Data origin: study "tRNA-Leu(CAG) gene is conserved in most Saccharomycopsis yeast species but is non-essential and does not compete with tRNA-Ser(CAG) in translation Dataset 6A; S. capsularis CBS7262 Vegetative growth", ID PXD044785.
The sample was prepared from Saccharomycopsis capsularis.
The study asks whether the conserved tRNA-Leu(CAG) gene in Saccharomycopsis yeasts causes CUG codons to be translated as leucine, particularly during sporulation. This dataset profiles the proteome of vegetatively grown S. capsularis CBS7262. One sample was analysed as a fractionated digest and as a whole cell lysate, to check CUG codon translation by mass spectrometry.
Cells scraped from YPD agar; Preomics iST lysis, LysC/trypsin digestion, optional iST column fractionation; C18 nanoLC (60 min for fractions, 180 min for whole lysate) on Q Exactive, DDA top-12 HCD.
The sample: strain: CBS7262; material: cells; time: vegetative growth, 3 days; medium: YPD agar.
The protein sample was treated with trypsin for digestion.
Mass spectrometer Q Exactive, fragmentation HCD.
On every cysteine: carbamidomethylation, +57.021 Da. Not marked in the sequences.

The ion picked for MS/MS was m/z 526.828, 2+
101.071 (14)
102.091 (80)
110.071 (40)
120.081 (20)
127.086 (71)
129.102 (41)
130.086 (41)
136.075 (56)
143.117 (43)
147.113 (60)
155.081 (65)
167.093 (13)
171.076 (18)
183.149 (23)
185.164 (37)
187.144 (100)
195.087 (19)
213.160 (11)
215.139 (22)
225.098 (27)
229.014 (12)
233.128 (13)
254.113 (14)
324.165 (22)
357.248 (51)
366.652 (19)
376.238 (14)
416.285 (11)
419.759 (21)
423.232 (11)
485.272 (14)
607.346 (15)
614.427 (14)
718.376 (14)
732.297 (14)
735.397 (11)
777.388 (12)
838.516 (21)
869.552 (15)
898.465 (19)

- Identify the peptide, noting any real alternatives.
  TISHVVVGLK (confident, 99%)

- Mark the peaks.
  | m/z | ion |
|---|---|
| 110.071 | H immonium |
| 129.102 | y(1)-H2O+ |
| 130.086 | y(1)-NH3+ |
| 147.113 | y(1)+ |
| 187.144 | a(2)+ |
| 215.139 | b(2)+ |
| 324.165 | internal-SHV |
| 376.238 | y(7)++ |
| 416.285 | y(4)+ |
| 419.759 | y(8)++ |
| 423.232 | internal-SHVV |
| 614.427 | y(6)+ |
| 838.516 | y(8)+ |